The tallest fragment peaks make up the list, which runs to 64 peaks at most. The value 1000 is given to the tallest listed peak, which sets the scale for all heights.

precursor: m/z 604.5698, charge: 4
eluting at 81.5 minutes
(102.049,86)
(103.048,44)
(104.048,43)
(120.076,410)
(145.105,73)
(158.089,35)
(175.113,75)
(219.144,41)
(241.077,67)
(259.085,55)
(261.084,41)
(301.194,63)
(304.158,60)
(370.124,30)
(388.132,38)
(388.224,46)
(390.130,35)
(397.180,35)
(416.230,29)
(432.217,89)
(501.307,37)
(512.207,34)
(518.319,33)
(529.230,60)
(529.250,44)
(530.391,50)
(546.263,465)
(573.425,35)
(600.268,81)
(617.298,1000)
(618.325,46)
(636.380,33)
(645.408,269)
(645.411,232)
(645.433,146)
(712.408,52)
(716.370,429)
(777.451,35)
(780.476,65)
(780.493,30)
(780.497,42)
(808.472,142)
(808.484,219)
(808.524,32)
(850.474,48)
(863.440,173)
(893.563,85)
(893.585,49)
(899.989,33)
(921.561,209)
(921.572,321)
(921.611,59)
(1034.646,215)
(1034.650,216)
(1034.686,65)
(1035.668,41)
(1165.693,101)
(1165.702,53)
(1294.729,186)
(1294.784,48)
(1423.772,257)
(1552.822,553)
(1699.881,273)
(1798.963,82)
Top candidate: [iTRAQ4plex]-IK[iTRAQ4plex]DYLLMEEEFVANQER
Certainty: secure, 99%
Chemical formula: C102[13C]6H171N25[15N]2O33S | Bonds covered: 14 of 16
Fragment assignments: 304.16 y2; 370.12 internal-EEE-H2O; 388.13 internal-EEE; 390.13 internal-MEE; 432.22 y3; 529.23 y4-NH3; 530.39 b2; 546.26 y4; 600.27 y5-NH3; 617.30 y5; 645.41 b3; 716.37 y6; 808.48 b4; 863.44 y7; 899.99 b12^2; 921.56 b5; 1034.65 b6; 1165.69 b7; 1294.73 b8; 1423.77 b9; 1552.82 b10; 1699.88 b11; 1798.96 b12

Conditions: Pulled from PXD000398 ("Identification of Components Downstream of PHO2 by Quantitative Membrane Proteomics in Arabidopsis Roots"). The biological material was derived from Arabidopsis thaliana. Sample conditions: material: root; fraction: SCX fraction 48. The protein sample was treated with trypsin for digestion. Measured on TripleTOF 5600.